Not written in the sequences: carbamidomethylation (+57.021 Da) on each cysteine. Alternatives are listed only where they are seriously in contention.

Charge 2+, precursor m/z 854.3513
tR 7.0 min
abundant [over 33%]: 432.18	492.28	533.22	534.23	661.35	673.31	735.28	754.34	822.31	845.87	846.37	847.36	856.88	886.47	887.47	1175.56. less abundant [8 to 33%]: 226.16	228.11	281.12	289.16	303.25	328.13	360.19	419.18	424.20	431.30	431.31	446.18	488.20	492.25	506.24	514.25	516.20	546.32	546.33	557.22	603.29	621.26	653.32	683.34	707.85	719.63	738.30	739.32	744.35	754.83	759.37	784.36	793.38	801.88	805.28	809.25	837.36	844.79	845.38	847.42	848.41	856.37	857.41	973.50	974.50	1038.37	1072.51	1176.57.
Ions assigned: y3 (303.25) | y4 (431.31) | y5 (546.33) | y6 (661.35) | y8 (886.47) | y9 (973.50) | y11 (1175.56) | b4 (432.18) | b5 (533.22) | b7 (735.28) | b8 (822.31) | b5-NH3 (516.20) | b6-NH3 (603.29) | b8-NH3 (805.28) | a3 (289.16) | parent-H2O 2+ (845.38) | y8 13C (887.47) | y9 13C (974.50) | y11 13C (1176.57)
Call: DSNDTSDSPQDDQVGK 99%
PTMs: none
Mass error: +0.8 ppm
Share of listed intensity explained: 38%
Backbone bonds with an ion: 8 of 15
Protein: Scramblase ANY1 (ANY1, Q03687)
Taxon: Saccharomyces cerevisiae
Observed mass: 1706.688 Da
Cleavage: one end was not made by the enzyme

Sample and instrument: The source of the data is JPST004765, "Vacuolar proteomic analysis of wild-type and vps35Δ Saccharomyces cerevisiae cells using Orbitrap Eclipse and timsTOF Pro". This one is from Saccharomyces cerevisiae. Sample details: strain: BY4741; material: isolated vacuoles; genotype: vps35 deletion; time: stationary phase. Digestion enzyme: trypsin. Expect fragment mass errors of up to 0.5 m/z.